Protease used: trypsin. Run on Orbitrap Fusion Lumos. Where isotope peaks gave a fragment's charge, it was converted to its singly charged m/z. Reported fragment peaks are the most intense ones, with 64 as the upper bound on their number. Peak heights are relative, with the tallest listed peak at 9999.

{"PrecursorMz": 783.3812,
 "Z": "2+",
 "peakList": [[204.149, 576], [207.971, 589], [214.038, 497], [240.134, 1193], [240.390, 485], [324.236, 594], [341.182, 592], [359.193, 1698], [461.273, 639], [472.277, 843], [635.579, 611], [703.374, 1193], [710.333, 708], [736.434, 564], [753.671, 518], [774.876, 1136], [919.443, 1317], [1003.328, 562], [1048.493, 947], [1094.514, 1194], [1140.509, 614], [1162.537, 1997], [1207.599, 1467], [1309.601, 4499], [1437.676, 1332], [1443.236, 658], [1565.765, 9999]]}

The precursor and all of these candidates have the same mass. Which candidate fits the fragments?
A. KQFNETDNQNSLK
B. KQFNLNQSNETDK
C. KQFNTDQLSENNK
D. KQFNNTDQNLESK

Candidate A.

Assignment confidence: very high
Annotation: 1565.765 -> prec+ | 1309.601 -> y11+ | 1162.537 -> y10+ | 1437.676 -> y12+ | 919.443 -> y8+ | 240.134 -> b2-NH3+ | 703.374 -> y6+ | 774.876 -> prec-NH3++ | 1048.493 -> y9+ | 710.333 -> b12++ | 461.273 -> y4+